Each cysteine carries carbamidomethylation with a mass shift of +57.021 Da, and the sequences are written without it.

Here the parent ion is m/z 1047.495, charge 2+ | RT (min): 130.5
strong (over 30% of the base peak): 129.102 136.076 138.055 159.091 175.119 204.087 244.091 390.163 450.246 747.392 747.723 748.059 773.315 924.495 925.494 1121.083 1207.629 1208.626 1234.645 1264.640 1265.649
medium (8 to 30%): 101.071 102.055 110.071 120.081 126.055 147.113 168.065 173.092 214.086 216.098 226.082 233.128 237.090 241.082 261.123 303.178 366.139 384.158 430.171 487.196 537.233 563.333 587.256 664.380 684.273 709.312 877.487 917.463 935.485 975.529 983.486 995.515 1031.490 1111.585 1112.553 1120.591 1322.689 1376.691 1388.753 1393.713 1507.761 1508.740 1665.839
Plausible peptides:
- NEWGTNQGPWPYTIFQR (confidence 0.99)
Modified residues: none | Molecular formula: C97H132N26O27 | Calculated mass: 2092.9755 Da | Source protein: Astrotactin-1 (Astn1, Q61137) | Species: Mus musculus | Neutral mass: 2092.975 Da | Stretches of unproven order: N1-E2, T5-Q7, P9-W10, P11-Y12
Annotation: 101.071 = imm Q, 102.055 = imm E, 120.081 = imm F, 136.076 = imm Y, 159.091 = imm W, 175.119 = y1, 216.098 = a2, 226.082 = b2-H2O, 244.091 = b2, 303.178 = y2, 430.171 = b3, 450.246 = y3, 487.196 = b4, 563.333 = y4, 664.380 = y5, 684.273 = b6-H2O, 924.495 = y7, 925.494 = y7 M+1, 1207.629 = y9, 1208.626 = y9 M+1, 1264.640 = y10

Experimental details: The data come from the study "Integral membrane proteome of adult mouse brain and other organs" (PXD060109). Sample source (organism): Mus musculus. Sample details: genotype: wild type; material: forebrain; extract: integral membrane fraction (carbonate-extracted); time: adult. The protein sample was treated with trypsin for digestion.